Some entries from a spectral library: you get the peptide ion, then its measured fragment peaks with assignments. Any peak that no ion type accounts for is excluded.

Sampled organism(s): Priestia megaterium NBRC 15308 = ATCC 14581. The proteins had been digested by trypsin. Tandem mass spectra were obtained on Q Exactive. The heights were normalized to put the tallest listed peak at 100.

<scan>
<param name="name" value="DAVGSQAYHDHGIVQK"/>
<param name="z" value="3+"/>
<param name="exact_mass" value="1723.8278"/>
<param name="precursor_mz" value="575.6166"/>
<mzs>129.102 130.086 136.076 145.061 147.113 157.097 159.076 169.060 187.071 195.086 216.098 228.134 253.093 257.160 258.144 273.119 275.171 286.137 344.156 374.240 407.239 544.343 681.403 720.355 796.427 933.488 1096.549 1278.624 1421.688</mzs>
<intensities>41 21 11 4 25 7 100 4 81 4 8 14 8 17 37 7 10 8 8 15 5 9 21 8 6 10 10 7 6</intensities>
<annotation>"y1-H2O" "y1-NH3" "imm. Y" "internal GS" "y1" "internal VG" "a2" "b2-H2O" "b2" "internal HG" "internal SQ" "internal VQ" "internal HD" "y2-H2O" "a3" "internal GSQ" "y2" "b3" "internal GSQA" "y3" "internal HGIV" "y5" "y6" "y13^2" "y7" "y8" "y9" "y11-NH3" "y13-H2O"</annotation>
</scan>
Estimated confidence: high, 99%

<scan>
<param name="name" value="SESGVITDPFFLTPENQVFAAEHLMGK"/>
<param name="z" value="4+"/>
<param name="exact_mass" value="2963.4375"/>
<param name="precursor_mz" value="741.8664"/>
<mzs>204.134 215.139 217.082 217.133 227.102 233.165 243.109 244.130 245.128 261.158 270.180 335.174 338.145 341.145 343.124 357.210 392.197 432.209 442.192 448.259 460.203 469.203 555.280 568.269 573.287 585.318 606.329 714.357 771.352 785.398 856.430 986.476 1003.502 1033.484 1102.572 1180.555 1344.662 1570.771 1671.821</mzs>
<intensities>21 9 33 35 24 16 12 17 38 10 10 30 7 27 16 7 25 8 38 20 18 29 11 16 10 35 7 18 7 32 47 7 100 14 35 9 18 90 13</intensities>
<annotation>"y2" "internal IT" "b2" "internal PF-CO" "internal PE" "internal FL-CO" "internal NQ" "internal SGV" "internal PF" "internal FL" "internal GVI" "y3" "internal AEH" "internal PEN" "b4-H2O" "internal SGVI" "internal PFF" "a5" "b5-H2O" "y4" "b5" "internal PENQ" "b6-H2O" "internal PENQV" "b6" "y5" "internal PFFLT" "y6" "b8-H2O" "y7" "y8" "y9-NH3" "y9" "b10" "y10" "b11" "y12" "y14" "y15"</annotation>
</scan>
Estimated confidence: high, 99%

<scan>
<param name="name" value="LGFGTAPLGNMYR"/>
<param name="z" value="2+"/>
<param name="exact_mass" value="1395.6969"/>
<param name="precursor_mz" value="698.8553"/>
<mzs>120.081 136.076 141.066 158.092 159.076 171.112 175.119 177.102 205.097 212.103 230.112 262.118 321.156 338.181 382.208 416.192 425.714 458.240 529.278 640.285 753.367 833.404 850.424 921.458 1022.509 1079.522</mzs>
<intensities>76 6 3 3 3 6 23 13 10 7 3 4 3 3 5 8 6 4 9 21 8 7 100 16 4 12</intensities>
<annotation>"imm. F" "imm. Y" "internal GT-H2O" "y1-NH3" "internal GT" "b2" "y1" "internal GF-CO" "internal GF" "internal GTA-H2O" "internal GTA" "internal GFG" "y2-NH3" "y2" "internal PLGN" "internal LGNM" "y7^2" "b5-H2O" "b6-H2O" "y5" "y6" "y7-NH3" "y7" "y8" "y9" "y10"</annotation>
</scan>
Estimated confidence: high, 99%